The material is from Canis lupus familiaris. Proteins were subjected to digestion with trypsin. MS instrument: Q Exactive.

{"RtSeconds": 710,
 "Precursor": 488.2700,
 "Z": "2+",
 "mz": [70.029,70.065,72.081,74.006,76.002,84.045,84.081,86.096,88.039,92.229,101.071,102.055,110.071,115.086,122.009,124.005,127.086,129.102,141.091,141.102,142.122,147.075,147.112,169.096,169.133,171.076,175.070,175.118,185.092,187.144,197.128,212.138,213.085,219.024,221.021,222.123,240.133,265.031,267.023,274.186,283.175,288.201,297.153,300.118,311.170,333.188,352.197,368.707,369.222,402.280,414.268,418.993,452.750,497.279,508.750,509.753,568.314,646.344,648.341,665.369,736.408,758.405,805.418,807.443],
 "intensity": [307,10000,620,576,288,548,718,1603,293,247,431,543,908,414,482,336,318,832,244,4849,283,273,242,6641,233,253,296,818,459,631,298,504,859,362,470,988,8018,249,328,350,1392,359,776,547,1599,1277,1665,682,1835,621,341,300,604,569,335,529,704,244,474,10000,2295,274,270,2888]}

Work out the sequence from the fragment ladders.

Precursor at m/z 488.2700 and 2+, hence neutral mass 974.525 Da.

y ladder, read from the C-terminal end, beginning with water plus a proton (19.018):
y1 175.118: +156.100 = R
y3 369.222: +194.104 = a gap consistent with P + P
y4 497.279: +128.057 = Q
y5 568.314: +71.035 = A
y6 665.369: +97.055 = P
y7 736.408: +71.039 = A
y8 807.443: +71.035 = A
How far from the last y ion to MH+? 168.09 = maybe A + P; order not shown

b-ion ladder, read starting at the N-terminus, from a single proton (1.007):
b2 169.096: +168.089 = maybe A + P; order not shown
b3 240.133: +71.037 = A
b4 311.170: +71.037 = A

These singly charged ions give only part of the sequence: (168.089 Da)AAPAQ(194.104 Da)R.

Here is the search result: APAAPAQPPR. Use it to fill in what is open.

AP accounts for the 168.089 gap (calc. 168.090).
PP accounts for the 194.104 gap (calc. 194.106).
The whole peptide comes to 974.530 Da, against 974.525 measured.

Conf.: 99%
Peaks accounted for:
175.118,y1
369.222,y3
497.279,y4
568.314,y5
665.369,y6
333.188,y6++
736.408,y7
368.707,y7++
807.443,y8
452.750,y9++
169.096,b2
240.133,b3
311.170,b4
352.197,y3-NH3
648.341,y6-NH3
222.123,b3-H2O
141.102,a2
212.138,a3
283.175,a4
297.153,internal-PAQ
70.065,immonium P
84.045,immonium Q-NH3
101.071,immonium Q